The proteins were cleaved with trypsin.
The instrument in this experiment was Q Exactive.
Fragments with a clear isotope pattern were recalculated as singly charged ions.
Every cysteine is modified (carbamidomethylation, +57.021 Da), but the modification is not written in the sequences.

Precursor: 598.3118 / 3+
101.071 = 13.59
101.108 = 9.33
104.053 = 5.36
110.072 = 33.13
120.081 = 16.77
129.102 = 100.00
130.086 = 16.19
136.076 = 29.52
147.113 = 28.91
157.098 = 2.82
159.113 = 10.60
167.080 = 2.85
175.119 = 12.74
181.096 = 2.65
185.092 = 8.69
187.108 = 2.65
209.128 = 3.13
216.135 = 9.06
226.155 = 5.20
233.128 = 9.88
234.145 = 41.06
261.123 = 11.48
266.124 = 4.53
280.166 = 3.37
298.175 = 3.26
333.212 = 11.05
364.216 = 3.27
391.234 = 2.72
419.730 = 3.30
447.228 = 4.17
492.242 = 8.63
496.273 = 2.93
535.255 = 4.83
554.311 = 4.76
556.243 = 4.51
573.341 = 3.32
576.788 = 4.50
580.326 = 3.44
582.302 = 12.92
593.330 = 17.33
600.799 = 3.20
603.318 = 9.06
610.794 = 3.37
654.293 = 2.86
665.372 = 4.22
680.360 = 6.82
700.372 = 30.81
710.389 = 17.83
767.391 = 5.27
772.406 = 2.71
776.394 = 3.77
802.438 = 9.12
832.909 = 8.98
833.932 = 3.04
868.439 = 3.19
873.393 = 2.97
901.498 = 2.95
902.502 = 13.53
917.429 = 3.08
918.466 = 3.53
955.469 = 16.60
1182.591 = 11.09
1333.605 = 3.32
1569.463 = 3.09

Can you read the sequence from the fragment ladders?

For the precursor at m/z 598.3118 in charge state 3+, the neutral mass is 1791.914 Da.

y series | from C-terminus | start H2O + H+ (19.018):
y1 147.113: +128.095 = K
y2 234.145: +87.032 = S
y3 333.212: +99.067 = V
y4 496.273: +163.061 = Y
y5 593.330: +97.057 = P
y6 680.360: +87.030 = S
y7 767.391: +87.031 = S
y8 868.439: +101.048 = T
y9 955.469: +87.030 = S
Intact peptide (MH+) less the final y ion: 837.45 = residues left unassigned

b ladder as read from the N-terminus, with a proton (1.007) as the base:
b2 226.155: +225.148 = a mass that would fit K + P
b 573.341: +347.186 = residues left unassigned
b 710.389: +137.048 = H

Across the two ladders, b 710.389 to the complement of y 955.469: 128.07 = Q

These singly charged ions give only part of the sequence: [gap 225.148][gap 347.186]HQSTSSPYVSK.

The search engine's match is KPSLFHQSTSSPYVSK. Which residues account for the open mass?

225.148 = KP (calculated 225.148)
347.186 = SLF (calculated 347.185)
Its calculated mass is 1791.916 Da, and the precursor gives 1791.914.

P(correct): 99%
Matched peaks: 101.071: imm(Q), 101.108: a1, 110.072: imm(H), 120.081: imm(F), 129.102: y1-H2O, 130.086: y1-NH3, 136.076: imm(Y), 147.113: y1, 157.098: b3(2+), 159.113: internal VS-CO, 167.080: internal PS-H2O, 185.092: internal PS, 187.108: internal VS, 209.128: b2-NH3, 216.135: y2-H2O, 226.155: b2, 233.128: internal PY-CO, 234.145: y2, 261.123: internal PY, 266.124: internal HQ, 280.166: internal PSL-H2O, 298.175: internal PSL, 333.212: y3, 419.730: b7(2+), 496.273: y4, 573.341: b5, 582.302: internal PSLFH, 593.330: y5, 600.799: b11(2+), 610.794: y11(2+), 680.360: y6, 710.389: b6, 767.391: y7, 832.909: y15(2+), 868.439: y8, 955.469: y9, 1182.591: b11-H2O